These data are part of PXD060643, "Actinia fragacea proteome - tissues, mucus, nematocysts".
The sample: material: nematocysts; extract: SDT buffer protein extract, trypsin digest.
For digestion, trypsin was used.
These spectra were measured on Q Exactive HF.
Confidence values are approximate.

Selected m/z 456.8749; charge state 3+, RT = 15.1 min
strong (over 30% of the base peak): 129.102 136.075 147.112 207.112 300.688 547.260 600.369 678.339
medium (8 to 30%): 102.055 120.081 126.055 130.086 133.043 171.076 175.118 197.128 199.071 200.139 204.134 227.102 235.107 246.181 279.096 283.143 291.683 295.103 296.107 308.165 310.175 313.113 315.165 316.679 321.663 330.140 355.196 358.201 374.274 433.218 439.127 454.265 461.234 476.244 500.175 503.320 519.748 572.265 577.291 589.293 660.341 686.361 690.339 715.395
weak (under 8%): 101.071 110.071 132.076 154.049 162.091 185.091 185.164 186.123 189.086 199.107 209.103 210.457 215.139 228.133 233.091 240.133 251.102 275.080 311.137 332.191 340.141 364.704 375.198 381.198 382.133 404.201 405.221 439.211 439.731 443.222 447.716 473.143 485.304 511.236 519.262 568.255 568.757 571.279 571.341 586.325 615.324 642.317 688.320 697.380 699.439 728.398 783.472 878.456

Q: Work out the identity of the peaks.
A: y1 at 147.112, y2 at 246.181, y3 at 374.274, y4 at 503.320, y5 at 600.369, y5^2 at 300.688, y6 at 715.395, y6^2 at 358.201, y7 at 878.456, y7^2 at 439.731, y8^2 at 519.748, y1-H2O at 129.102, y1-NH3 at 130.086, y4-H2O at 485.304, y5-H2O^2 at 291.683, y6-H2O at 697.380, y8-NH3^2 at 511.236, y9-NH3^2 at 568.255, b2-H2O at 199.071, b3-H2O at 313.113, b4-H2O at 473.143, a1 at 102.055, a2 at 189.086, PEK internal at 355.196, C(cam)YD internal at 439.127, PEKV internal at 454.265, immonium C(cam) at 133.043, immonium Y at 136.075

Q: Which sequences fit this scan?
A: ESNC(cam)YDPEKVK
Probability: 0.99

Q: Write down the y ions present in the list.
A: y1, y2, y3, y4, y5, y6, y7 and y8.

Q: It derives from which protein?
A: Clathrin heavy chain (LOC116303332, A0A6P8IR16, Actinia tenebrosa), residues 751 to 761.

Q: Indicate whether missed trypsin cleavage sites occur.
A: 1 left uncut: after K9.

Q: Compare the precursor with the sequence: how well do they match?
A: Compared with the calculated m/z (456.8749), the error amounts to +0.1 ppm.